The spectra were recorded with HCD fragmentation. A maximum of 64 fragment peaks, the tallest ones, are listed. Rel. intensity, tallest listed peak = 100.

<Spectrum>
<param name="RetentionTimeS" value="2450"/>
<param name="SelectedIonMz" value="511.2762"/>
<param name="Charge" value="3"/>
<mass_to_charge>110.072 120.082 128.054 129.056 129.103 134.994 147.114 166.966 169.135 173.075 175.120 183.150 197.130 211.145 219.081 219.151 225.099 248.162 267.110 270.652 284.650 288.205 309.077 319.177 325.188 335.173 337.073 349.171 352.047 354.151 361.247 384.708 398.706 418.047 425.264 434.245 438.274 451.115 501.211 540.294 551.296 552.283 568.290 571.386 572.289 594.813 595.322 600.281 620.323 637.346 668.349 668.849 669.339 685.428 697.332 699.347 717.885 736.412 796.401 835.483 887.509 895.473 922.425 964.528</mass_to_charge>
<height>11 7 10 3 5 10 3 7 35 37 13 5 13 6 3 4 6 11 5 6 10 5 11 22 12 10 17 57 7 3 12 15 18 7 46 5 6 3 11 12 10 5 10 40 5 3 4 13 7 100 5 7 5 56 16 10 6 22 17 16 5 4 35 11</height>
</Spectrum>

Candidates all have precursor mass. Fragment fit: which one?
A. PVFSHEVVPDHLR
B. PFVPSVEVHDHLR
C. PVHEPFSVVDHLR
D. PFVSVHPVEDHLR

Option A, PVFSHEVVPDHLR. Matches (b and y ions) = 22 for A, 7 for B, 8 for C and 11 for D.

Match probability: 99%
Peaks accounted for:
- y5, 637.346
- b6^2, 349.171
- y3, 425.264
- a2, 169.135
- y5^2, 319.177
- y6, 736.412
- b7^2, 398.706
- b7, 796.401
- y7, 835.483
- b6, 697.332
- y1, 175.120
- b2, 197.130
- y4, 540.294
- imm H, 110.072
- int. FSHE, 501.211
- y8, 964.528
- b5, 568.290
- b5^2, 284.650
- y9^2, 551.296
- y11^2 M+1, 668.849
- imm F, 120.082
- y5-17, 620.323
- y4^2, 270.652
- int. SH, 225.099
- y12^2, 717.885
- y11^2, 668.349
- y2, 288.205
- int. HE, 267.110
- a6, 669.339
- b8, 895.473
- y10^2, 594.813